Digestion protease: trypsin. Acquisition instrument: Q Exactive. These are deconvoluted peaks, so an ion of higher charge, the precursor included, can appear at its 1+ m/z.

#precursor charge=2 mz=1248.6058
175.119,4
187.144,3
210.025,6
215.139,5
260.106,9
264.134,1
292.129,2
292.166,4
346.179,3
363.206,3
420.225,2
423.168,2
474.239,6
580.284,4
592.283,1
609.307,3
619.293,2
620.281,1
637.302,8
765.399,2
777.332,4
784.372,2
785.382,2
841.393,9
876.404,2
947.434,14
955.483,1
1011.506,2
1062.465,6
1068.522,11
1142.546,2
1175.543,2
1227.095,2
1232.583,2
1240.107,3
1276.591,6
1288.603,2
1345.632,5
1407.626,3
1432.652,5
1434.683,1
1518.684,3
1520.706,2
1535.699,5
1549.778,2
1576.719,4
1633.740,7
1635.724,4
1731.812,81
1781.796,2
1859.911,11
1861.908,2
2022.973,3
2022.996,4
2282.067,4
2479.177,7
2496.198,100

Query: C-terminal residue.
That is arginine (R).

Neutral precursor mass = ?
Neutral mass: 2495.197 Da; formula: (m/z − 1.00728) × 2.

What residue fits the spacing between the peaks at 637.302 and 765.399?
The observed gap, 128.097, agrees with the residue mass of lysine (K), 128.095.

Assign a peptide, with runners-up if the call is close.
TLMQYKPVQMTIDAVNC[Carbamidomethyl]AQER
Probability: 99%
Alternatives: none close

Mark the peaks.
175.119 = y1 | 187.144 = a2 | 215.139 = b2 | 260.106 = internal MQ | 264.134 = internal QY-CO | 292.129 = internal QY | 292.166 = internal YK | 346.179 = b3 | 420.225 = internal QYK | 423.168 = internal MQY | 474.239 = b4 | 609.307 = a5 | 619.293 = b5-H2O | 620.281 = b5-NH3 | 637.302 = b5 | 765.399 = b6 | 777.332 = y6 | 876.404 = y7 | 947.434 = y8 | 1062.465 = y9 | 1175.543 = y10 | 1240.107 = p-NH3(2+) | 1276.591 = y11 | 1407.626 = y12 | 1518.684 = y13-NH3 | 1535.699 = y13 | 1549.778 = b13 | 1731.812 = y15 | 1859.911 = y16 | 2022.973 = y17 | 2282.067 = y19 | 2496.198 = p

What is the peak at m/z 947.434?
The annotation at m/z 947.434 is y8, which stands for the last 8 residues (AVNCAQER), charge 1+.